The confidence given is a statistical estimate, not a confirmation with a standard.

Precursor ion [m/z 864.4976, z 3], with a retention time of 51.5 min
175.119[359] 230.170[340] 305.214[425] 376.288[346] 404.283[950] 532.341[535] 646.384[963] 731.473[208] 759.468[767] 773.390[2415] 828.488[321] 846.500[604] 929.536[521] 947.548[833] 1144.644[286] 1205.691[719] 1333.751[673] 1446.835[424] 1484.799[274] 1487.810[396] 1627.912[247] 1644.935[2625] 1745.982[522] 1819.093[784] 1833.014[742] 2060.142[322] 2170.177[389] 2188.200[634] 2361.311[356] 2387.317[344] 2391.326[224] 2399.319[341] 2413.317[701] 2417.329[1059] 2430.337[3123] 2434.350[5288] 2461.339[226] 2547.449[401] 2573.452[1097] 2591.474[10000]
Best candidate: [+304.2071]-VQNLSTPTLQK[+304.2071]PNQTSAR
Estimated probability: 0.99
Bonds covered: 11 of 17
Source protein: Aquaporin-4 (Aqp4, A0A0G2K336)
Residues: 2-19
Neutral mass: 2590.471 Da
Order not fixed by the main ion series: P7-T8, P12-A17
Peak identities:
175.119,y1
305.214,intact tag
376.288,a1
404.283,b1
532.341,b2
646.384,b3
731.473,a4
759.468,b4
773.390,y7
828.488,b5-H2O
846.500,b5
929.536,b6-H2O
947.548,b6
1205.691,y8
1333.751,y9
1446.835,y10
1627.912,y12-NH3
1644.935,y12
1745.982,y13
1819.093,b11
1833.014,y14
2060.142,y16
2170.177,y17-H2O
2188.200,y17
2591.474,parent

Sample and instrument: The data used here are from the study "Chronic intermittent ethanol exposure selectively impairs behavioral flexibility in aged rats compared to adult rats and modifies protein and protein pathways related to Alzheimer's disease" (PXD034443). Sample origin: Rattus norvegicus. Sample conditions: material: hippocampus; time: aged (70 weeks old at start); tmt mix: ethanol gavage and water gavage rats; fraction: 15. Proteolysis: trypsin. The instrument in this experiment was Q Exactive HF.